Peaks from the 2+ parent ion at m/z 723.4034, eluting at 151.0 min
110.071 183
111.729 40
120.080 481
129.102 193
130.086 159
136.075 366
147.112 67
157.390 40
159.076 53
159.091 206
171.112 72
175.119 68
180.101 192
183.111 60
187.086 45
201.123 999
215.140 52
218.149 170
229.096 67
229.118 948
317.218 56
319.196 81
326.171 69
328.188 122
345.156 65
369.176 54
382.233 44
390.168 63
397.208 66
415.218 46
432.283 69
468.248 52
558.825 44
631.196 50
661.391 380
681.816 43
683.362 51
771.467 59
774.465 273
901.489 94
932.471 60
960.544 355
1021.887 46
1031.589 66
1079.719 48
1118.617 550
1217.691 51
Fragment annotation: 147.112 = y1 +K | 218.149 = y2 +A | 319.196 = y3 +T | 432.283 = y4 +L | 661.391 = y6 +TQ | 774.465 = y7 +L | 960.544 = y8 +W | 1031.589 = y9 +A | 1118.617 = y10 +S | 1217.691 = y11 +V | 229.118 = b2 +DL | 328.188 = b3 +V | 415.218 = b4 +S | 129.102 = y1-H2O | 130.086 = y1-NH3 | 397.208 = b4-H2O | 468.248 = b5-H2O | 201.123 = a2 | 159.076 = int(SA) | 215.140 = int(LT) | 345.156 = int(SAW) | 159.091 = immonium W
ID: DLVSAWLTQLTAK, probability 99%
Chemical formula: C66H108N16O20 | Calculated monoisotopic mass: 1444.7926 Da | Intensity explained: 68% | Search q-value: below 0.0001 | Source protein: BOS complex subunit NCLN (MEDL_10155, A0A8S3QNS1) | Residues: 398-410 | Organism: Mytilus edulis

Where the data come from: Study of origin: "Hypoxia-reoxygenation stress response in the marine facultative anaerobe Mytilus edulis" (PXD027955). Organism(s): Mytilus edulis. Experimental condition: material: digestive gland mitochondria; extract: phosphoprotein enrichment; treatment: normoxic control. Digestion enzyme: trypsin. Measurements were performed with Q Exactive as the instrument.